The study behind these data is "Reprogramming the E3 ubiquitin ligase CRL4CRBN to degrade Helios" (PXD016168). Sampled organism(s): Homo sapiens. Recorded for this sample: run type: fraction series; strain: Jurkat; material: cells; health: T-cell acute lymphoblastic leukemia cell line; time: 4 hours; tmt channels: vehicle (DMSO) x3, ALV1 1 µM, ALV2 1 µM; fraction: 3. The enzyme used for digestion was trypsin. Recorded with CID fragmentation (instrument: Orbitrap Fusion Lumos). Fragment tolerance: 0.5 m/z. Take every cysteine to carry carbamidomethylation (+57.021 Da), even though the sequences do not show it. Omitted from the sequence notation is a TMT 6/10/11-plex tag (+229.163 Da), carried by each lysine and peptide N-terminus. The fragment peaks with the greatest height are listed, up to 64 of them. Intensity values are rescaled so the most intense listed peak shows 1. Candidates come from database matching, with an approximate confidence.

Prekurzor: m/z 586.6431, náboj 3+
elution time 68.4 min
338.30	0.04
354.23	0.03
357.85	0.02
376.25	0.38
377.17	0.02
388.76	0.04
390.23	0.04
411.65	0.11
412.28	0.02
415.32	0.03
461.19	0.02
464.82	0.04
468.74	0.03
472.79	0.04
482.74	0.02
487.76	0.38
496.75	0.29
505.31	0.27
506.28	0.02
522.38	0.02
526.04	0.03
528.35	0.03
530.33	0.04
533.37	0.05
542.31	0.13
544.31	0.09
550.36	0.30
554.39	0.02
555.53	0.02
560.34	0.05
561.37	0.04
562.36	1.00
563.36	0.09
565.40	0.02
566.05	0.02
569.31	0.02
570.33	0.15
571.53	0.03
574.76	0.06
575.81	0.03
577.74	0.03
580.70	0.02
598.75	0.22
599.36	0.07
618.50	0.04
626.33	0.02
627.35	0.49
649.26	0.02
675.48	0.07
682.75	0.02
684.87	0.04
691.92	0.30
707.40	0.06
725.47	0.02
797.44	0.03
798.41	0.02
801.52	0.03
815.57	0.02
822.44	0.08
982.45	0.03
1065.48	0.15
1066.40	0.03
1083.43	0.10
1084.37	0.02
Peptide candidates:
#1 TTQFS[Formyl]CTLGEK - fairly high
PTMs: formylation on S5; Elemental formula: C70[13C]8H126N16[15N]2O25S; Explained intensity: 64%; Protein: Fatty acid-binding protein 5 (FABP5, Q01469); Protein positions: 62-72; Neutral mass: 1756.907 Da
Peaks accounted for: 376.25 y1, 505.31 y2, 562.36 y3, 675.48 y4, 388.76 y5^2+, 468.74 y6^2+, 560.34 b3, 707.40 b4, 822.44 b5, 411.65 b5^2+, 982.45 b6, 1083.43 b7, 598.75 b8^2+, 627.35 b9^2+, 691.92 b10^2+, 544.31 y3-H2O, 482.74 b6-H2O^2+, 1065.48 b7-H2O, 542.31 b7^2+ or b3-H2O, 377.17 y1 iso1, 506.28 y2 iso1, 563.36 y3 iso1, 1066.40 b7-H2O iso1, 1084.37 b7 iso1